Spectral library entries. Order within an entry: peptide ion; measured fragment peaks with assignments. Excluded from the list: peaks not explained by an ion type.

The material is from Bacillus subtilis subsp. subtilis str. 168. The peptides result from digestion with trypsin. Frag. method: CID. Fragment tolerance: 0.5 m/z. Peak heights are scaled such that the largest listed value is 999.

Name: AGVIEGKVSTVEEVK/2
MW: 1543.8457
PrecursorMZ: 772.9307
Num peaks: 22
470.37 116 b(5)
486.38 56 y(4)-H2O
504.39 81 y(4)
527.49 102 b(6)
655.61 78 b(7)
704.52 54 y(6)
754.49 999 b(8)
764.25 299 parent-H2O^2
791.53 331 y(7)
792.60 136 y(7) 13C
841.58 60 b(9)
873.64 61 y(8)-NH3
890.61 383 y(8)
891.60 117 y(8) 13C
942.63 78 b(10)
1018.75 139 y(9)
1019.85 54 y(9) 13C
1041.80 81 b(11)
1075.71 465 y(10)
1076.73 207 y(10) 13C
1170.68 56 b(12)
1204.78 168 y(11)
Assignment confidence: 0.99

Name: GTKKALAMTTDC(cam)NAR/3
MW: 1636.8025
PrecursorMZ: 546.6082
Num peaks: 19
360.18 149 y(3)
419.20 328 y(7)^2
442.88 389 b(9)-H2O^2
502.35 511 b(10)^2 or y(4)-H2O
520.30 721 y(4)
521.37 184 y(4) 13C
599.38 164 b(6)
600.46 68 b(6) 13C
635.25 950 y(5)
636.29 228 y(5) 13C
670.49 203 b(7)
671.52 66 b(7) 13C
736.36 999 y(6)
737.40 245 y(6) 13C
801.49 375 b(8)
802.55 117 b(8) 13C
837.41 518 y(7)
838.42 246 y(7) 13C
902.65 100 b(9)
Assignment confidence: 0.99

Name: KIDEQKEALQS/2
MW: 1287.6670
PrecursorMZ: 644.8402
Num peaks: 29
234.07 55 y(2)
357.22 151 b(3)
418.36 45 y(4)
486.29 130 b(4)
592.48 668 b(10)^2
596.39 89 b(5)-H2O
597.31 106 b(5)-NH3
614.40 192 b(5)
615.58 51 b(5) 13C
636.14 999 parent-H2O^2
675.43 110 y(6)
742.47 111 b(6)
786.52 84 y(7)-NH3
803.53 104 y(7)
853.56 145 b(7)-H2O
871.43 88 b(7)
925.52 86 b(8)-NH3
932.58 152 y(8)
933.52 79 y(8) 13C
942.52 276 b(8)
943.52 118 b(8) 13C
1037.65 70 b(9)-H2O
1038.59 91 b(9)-NH3
1047.56 301 y(9)
1048.59 120 y(9) 13C
1055.71 569 b(9)
1056.73 261 b(9) 13C
1160.72 172 y(10)
1161.60 79 y(10) 13C
Assignment confidence: 0.99

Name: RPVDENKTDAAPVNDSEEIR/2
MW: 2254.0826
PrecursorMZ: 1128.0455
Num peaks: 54
335.20 24 b(3)-H2O
417.33 38 y(3)
450.29 30 b(4)-H2O
468.23 151 b(4)
469.24 30 b(4) 13C
597.38 48 b(5)
615.37 30 y(5)-H2O
616.37 40 y(5)-NH3
633.35 420 y(5)
634.43 60 y(5) 13C
731.45 24 y(6)-NH3
748.46 36 y(6)
839.43 44 b(7)
862.56 56 y(7)
922.58 34 b(8)-H2O
1037.55 186 b(9)-H2O
1038.52 196 b(9)-NH3
1039.58 29 b(9)-NH3 13C
1055.57 754 b(9)
1056.53 290 b(9) 13C
1058.64 110 y(9)
1059.51 38 y(9) 13C
1119.19 40 parent-H2O^2
1179.65 22 b(11)-H2O
1180.60 45 b(11)-NH3
1183.72 63 y(11)-NH3
1184.80 40 y(11)-NH3 13C
1197.70 108 b(11)
1198.63 33 b(11) 13C
1200.68 999 y(11)
1201.70 403 y(11) 13C
1297.68 25 y(12)-H2O
1315.81 33 y(12)
1365.82 20 a(13)
1416.68 41 y(13)
1417.86 38 y(13) 13C
1605.00 100 b(15)-H2O
1605.92 111 b(15)-NH3
1606.86 27 b(15)-NH3 13C
1622.94 338 b(15)
1623.92 174 b(15) 13C
1658.84 49 y(15)
1659.79 38 y(15) 13C
1769.87 38 y(16)-H2O
1770.89 83 y(16)-NH3
1771.78 19 y(16)-NH3 13C
1787.91 257 y(16)
1788.99 152 y(16) 13C
1902.84 87 y(17)
1903.96 59 y(17) 13C
1949.97 52 b(18)-H2O
1968.13 82 b(18)
1968.99 57 b(18) 13C
1983.98 27 y(18)-H2O
Assignment confidence: 0.99

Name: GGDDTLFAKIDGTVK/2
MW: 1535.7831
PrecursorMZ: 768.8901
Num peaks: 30
345.11 75 b(4)
386.34 138 y(4)-H2O
404.32 277 y(4)
428.30 64 b(5)-H2O
446.18 127 b(5)
490.02 76 y(9)^2
519.34 191 y(5)
541.31 118 b(6)-H2O
546.41 147 y(10)^2
559.28 129 b(6)
597.12 608 y(11)^2
614.50 74 y(6)-H2O
632.45 431 y(6)
633.47 71 y(6) 13C
654.70 493 y(12)^2
688.41 116 b(7)-H2O
706.46 164 b(7)
760.26 844 parent-H2O^2
831.62 739 y(8)
832.69 227 y(8) 13C
978.65 999 y(9)
979.71 443 y(9) 13C
1018.61 143 b(10)
1091.78 282 y(10)
1092.74 125 y(10) 13C
1133.66 475 b(11)
1134.67 179 b(11) 13C
1192.89 71 y(11)
1193.77 65 y(11) 13C
1291.72 90 b(13)
Assignment confidence: 0.99